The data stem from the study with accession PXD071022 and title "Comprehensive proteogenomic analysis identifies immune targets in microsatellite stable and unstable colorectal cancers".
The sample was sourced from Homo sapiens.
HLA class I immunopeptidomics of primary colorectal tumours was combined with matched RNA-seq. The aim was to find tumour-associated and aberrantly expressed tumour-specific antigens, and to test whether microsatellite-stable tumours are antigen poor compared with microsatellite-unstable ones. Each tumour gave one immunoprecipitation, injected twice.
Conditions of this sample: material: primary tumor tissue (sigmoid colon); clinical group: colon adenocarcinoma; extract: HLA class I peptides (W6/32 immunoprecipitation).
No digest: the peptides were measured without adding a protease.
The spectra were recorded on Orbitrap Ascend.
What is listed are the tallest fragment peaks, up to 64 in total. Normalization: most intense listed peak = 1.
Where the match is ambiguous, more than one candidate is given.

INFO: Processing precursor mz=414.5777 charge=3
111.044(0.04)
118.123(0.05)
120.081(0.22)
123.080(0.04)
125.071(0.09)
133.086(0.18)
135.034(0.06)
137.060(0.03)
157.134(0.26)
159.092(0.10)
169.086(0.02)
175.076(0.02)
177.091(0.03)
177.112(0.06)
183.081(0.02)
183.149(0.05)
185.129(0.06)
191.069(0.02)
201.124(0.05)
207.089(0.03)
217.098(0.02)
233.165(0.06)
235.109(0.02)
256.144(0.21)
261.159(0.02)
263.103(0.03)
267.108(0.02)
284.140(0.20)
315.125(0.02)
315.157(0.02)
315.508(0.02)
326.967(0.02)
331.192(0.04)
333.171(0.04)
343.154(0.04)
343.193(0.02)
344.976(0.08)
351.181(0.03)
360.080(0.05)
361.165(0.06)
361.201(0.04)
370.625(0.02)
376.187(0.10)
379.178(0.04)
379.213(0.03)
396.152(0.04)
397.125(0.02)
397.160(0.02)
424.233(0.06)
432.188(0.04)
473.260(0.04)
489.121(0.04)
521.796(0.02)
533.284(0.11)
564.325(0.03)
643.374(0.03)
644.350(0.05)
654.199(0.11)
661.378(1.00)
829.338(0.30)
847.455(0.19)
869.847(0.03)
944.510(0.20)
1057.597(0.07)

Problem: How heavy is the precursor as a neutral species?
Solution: A neutral mass of 1240.711 Da follows from (m/z − 1.00728) × 3.

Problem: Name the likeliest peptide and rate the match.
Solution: ALLPWPFRNK, probability 99%

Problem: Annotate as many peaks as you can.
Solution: immonium F at 120.081 | a2 at 157.134 | immonium W at 159.092 | b2 at 185.129 | internal PW-CO at 256.144 | y2 at 261.159 | internal PW at 284.140 | y7+++ at 315.508 | y5++ at 331.192 | y6++ at 424.233 | y4 at 564.325 | y5-NH3 at 644.350 | y5 at 661.378 | y6 at 847.455 | y7 at 944.510 | y8 at 1057.597